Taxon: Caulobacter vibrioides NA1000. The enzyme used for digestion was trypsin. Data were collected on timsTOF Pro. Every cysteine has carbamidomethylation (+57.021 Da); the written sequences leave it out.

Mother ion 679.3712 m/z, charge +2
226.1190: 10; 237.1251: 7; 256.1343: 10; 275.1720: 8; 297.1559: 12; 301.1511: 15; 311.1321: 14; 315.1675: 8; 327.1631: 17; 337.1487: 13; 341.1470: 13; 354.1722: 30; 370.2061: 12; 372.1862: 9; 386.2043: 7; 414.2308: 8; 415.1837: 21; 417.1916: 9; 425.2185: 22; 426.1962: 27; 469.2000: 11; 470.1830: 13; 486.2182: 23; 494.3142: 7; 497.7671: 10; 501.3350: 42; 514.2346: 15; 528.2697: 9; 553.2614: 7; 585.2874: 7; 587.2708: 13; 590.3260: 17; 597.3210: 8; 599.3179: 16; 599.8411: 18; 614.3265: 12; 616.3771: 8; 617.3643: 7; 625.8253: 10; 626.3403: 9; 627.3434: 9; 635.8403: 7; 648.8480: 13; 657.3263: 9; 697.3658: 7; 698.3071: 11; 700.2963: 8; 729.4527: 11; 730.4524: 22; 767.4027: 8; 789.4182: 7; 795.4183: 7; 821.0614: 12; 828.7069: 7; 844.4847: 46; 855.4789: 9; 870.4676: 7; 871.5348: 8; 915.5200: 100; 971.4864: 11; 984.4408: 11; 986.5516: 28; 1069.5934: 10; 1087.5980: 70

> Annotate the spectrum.
275.1720 y3 +GAK, 501.3350 y5 +LI, 616.3771 y6 +D, 729.4527 y7 +L, 844.4847 y8 +D, 915.5200 y9 +A, 986.5516 y10 +A, 1087.5980 y11 +T, 372.1862 b4, 414.2308 y8-NH3^2, 1069.5934 y11-H2O, 599.3179 y12-H2O^2, 354.1722 b4-H2O, 425.2185 b5-H2O, 426.1962 b5-NH3, 301.1511 internal-AQT, 415.1837 internal-ADLD

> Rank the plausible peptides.
AAQTAADLDLIGAK - 99%

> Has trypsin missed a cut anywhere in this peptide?
The peptide contains none.

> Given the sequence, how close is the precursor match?
With a calculated m/z of 679.3697, the error comes to +2.2 ppm.

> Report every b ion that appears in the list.
b4.